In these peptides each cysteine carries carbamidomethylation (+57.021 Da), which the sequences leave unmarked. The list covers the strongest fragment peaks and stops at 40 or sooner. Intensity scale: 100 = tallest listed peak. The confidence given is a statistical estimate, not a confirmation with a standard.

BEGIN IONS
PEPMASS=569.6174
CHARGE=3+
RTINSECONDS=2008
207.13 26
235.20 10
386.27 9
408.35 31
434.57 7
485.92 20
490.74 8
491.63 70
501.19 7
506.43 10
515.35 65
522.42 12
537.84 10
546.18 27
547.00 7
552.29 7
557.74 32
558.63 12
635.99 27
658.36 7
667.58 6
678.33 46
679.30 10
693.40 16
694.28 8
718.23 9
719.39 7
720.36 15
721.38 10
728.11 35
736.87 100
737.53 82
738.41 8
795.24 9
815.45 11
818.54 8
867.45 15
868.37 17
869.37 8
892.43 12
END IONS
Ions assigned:
- y3, 386.27
- y4, 515.35
- y5, 678.33
- y6, 815.45
- y6++, 408.35
- y8++, 522.42
- y10++, 635.99
- y11++, 693.40
- y12++, 736.87
- y12+++, 491.63
- y13++, 818.54
- y13+++, 546.18
- b2, 235.20
- b8, 892.43
- b12++, 718.23
- y12-H2O++, 728.11
- b9-H2O++, 506.43
- a2, 207.13
- y5 13C, 679.30
ID: AYSDKVIDHYENPR [0.99]
Molecular formula: C75H111N21O25 | Bonds covered: 10 of 13 | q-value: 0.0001 | Neutral mass: 1705.830 Da | Residues the ladder does not order: K5-V6, I7-D8, P13-R14

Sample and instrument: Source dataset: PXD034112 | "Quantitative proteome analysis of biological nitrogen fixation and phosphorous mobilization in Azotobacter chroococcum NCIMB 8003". Recorded for this sample: organism: Azotobacter chroococcum; strain: NCIMB 8003; material: cells. Digest: trypsin. The fragmentation method was CID, and the measurements were made on Orbitrap Fusion. Fragment tolerance: 0.5 m/z.